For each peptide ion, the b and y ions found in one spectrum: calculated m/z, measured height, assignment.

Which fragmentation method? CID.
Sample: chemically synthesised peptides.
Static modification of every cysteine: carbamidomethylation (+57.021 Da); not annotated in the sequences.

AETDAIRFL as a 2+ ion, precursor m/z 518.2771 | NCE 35
201.0870 34 b2+
279.1703 47 y2+
302.1347 14 b3+
379.1956 4 b7++
417.1616 14 b4+
418.2372 44 y7++
435.2714 100 y3+
452.7298 80 b8++
482.7585 6 y8++
488.1987 31 b5+
548.3555 55 y4+
601.2828 43 b6+
619.3926 26 y5+
734.4196 29 y6+
757.3839 65 b7+
835.4672 94 y7+
904.4523 23 b8+

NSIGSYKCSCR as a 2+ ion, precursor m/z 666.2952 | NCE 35
202.0822 3 b2+
315.1663 12 b3+
335.1496 3 y2+
355.6573 3 y5++
372.1878 2 b4+
422.1816 12 y3+
437.1889 2 y6++
480.7049 7 y7++
509.2157 42 y8++
565.7577 76 y9++
582.2123 47 y4+
609.2737 39 y10++
622.2831 3 b6+
710.3073 33 y5+
750.3781 2 b7+
873.3705 26 y6+
910.4088 4 b8+
960.4026 22 y7+
997.4407 1 b9+
1017.4241 100 y8+
1130.5082 9 y9+
1157.4714 2 b10+

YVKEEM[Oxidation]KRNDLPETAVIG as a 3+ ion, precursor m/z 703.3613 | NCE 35
655.3139 1 b10++
910.9460 9 b15++
960.4802 100 b16++

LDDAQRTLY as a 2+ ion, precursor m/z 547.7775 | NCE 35
182.0812 46 y1+
229.1183 14 b2+
295.1652 10 y2+
344.1452 15 b3+
350.1747 2 b6++
396.2129 4 y3+
400.6985 14 b7++
415.1823 14 b4+
457.2405 77 b8++
491.2354 1 y8++
552.3140 5 y4+
680.3726 18 y5+
699.3420 11 b6+
751.4097 14 y6+
800.3897 22 b7+
866.4366 33 y7+
913.4738 100 b8+

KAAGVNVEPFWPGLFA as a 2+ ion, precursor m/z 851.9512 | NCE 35
427.2664 3 b5+
504.2816 61 y5+
640.3777 9 b7+
648.8404 2 b12++
677.3511 4 b13++
690.3610 10 y6+
733.8932 38 b14++
769.4203 24 b8+
807.4274 30 b15++
837.4294 1 y7+
934.4822 24 y8+
1013.5414 11 b10+
1063.5248 7 y9+
1199.6207 100 b11+
1276.6361 4 y11+
1353.6949 1 b13+
1466.7791 4 b14+

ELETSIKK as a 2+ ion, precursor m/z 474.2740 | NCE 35
147.1128 19 y1+
243.1339 19 b2+
275.2078 19 y2+
288.6894 4 y5++
353.2107 11 y6++
372.1765 8 b3+
388.2918 12 y3+
401.2213 15 b7++
409.7527 69 y7++
560.2562 9 b5+
576.3715 74 y5+
673.3403 8 b6+
705.4141 100 y6+
801.4352 15 b7+
818.4982 3 y7+